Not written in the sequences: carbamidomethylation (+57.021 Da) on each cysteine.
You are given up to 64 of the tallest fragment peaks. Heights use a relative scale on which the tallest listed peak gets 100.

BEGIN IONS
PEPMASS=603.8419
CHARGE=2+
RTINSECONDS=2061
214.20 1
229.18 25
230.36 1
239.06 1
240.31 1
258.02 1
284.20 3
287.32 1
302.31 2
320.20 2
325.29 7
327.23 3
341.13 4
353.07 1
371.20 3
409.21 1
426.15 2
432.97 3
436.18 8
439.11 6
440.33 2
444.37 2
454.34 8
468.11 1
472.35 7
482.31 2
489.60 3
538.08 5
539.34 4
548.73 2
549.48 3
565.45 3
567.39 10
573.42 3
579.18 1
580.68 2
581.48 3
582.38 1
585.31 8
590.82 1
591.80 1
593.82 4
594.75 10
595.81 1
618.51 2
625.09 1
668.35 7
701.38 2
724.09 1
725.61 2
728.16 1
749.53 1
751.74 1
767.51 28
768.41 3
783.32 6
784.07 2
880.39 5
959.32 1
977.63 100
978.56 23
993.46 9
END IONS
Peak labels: [(327.23, "b3"), (539.34, "b5"), (594.75, "parent-H2O++"), (668.35, "y6"), (767.51, "y7"), (768.41, "y7 isotope"), (880.39, "y8"), (993.46, "y9")]
Proposed peptide: NVLIVGTFDTK 0.98
Modified residues: none
Molecular formula: C55H91N13O17
Precursor error: +3.0 ppm
Intensity explained: 19%
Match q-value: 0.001
Source protein: Tm-1-like ATP-binding domain-containing protein (ACWI_08340, A0A1F2PK02)
Residues: 3-13
Protein's organism: Acetobacterium wieringae
Measured neutral mass: 1205.669 Da
Order taken from the database: N1-V2, G6-K11

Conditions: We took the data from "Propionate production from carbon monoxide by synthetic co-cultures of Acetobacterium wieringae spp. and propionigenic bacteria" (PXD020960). The study covers Acetobacterium wieringae and Anaerotignum neopropionicum DSM 3847. Sample conditions: strain: Acetobacterium wieringae strain JM + Anaerotignum neopropionicum DSM 3847; material: cell pellet; treatment: carbon monoxide with 20 mM acetate; medium: basal medium with 1 mM formate, 0.1 g/L yeast extract, 20 mM acetate, CO/N2/CO2 (50:30:20) headspace; time: day 15; extract: SDS lysate, in-gel trypsin digest; fraction: gel slice 1. Proteins were cut into peptides with trypsin. Spectra were acquired by CID fragmentation; the instrument was LTQ Orbitrap. Fragment m/z values are accurate only to about 0.5.